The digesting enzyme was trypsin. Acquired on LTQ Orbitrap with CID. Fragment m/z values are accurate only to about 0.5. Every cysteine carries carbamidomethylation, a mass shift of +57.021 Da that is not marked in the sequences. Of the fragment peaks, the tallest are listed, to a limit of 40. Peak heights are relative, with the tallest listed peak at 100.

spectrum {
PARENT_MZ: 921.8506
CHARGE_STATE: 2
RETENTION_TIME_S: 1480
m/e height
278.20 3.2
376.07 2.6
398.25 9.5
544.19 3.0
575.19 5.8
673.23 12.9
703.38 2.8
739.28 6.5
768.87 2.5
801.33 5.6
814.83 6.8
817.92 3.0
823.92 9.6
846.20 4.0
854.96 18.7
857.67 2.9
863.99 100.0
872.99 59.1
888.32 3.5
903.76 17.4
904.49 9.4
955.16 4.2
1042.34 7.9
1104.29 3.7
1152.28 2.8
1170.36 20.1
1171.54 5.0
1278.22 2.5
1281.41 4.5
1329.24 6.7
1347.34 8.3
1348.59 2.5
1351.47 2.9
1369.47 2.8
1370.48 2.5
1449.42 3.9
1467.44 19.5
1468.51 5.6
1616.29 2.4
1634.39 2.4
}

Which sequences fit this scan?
{"AHS(+79.97)PAEGASSESSS(+79.97)PGPK": "fairly confident", "AHS(+79.97)PAEGASSESS(+79.97)SPGPK": "doubtful", "AHS(+79.97)PAEGASSES(+79.97)SSPGPK": "doubtful"}
Localization is not certain.

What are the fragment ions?
398.25 [y_4+]; 739.28 [y_7+]; 955.16 [y_9+]; 1042.34 [y_10+]; 1170.36 [y_12+]; 1467.44 [y_15+]; 1634.39 [y_16+]; 817.92 [y_16++]; 376.07 [b_3+]; 544.19 [b_5+]; 673.23 [b_6+]; 801.33 [b_8+]; 888.32 [b_9+]; 1104.29 [b_11+]; 1152.28 [y_12-H2O+]; 1281.41 [y_13-H2O+]; 1369.47 [y_15-H3PO4+]; 1449.42 [y_15-H2O+]; 768.87 [y_16-H3PO4++]; 278.20 [b_3-H3PO4+]; 575.19 [b_6-H3PO4+]; 703.38 [b_8-H3PO4+]; 1347.34 [b_14-H3PO4+]; 872.99 [prec-H3PO4++]; 1171.54 [y_12+ isotope]; 1468.51 [y_15+ isotope]

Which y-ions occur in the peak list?
y4, y7, y9, y10, y12, y15 and y16.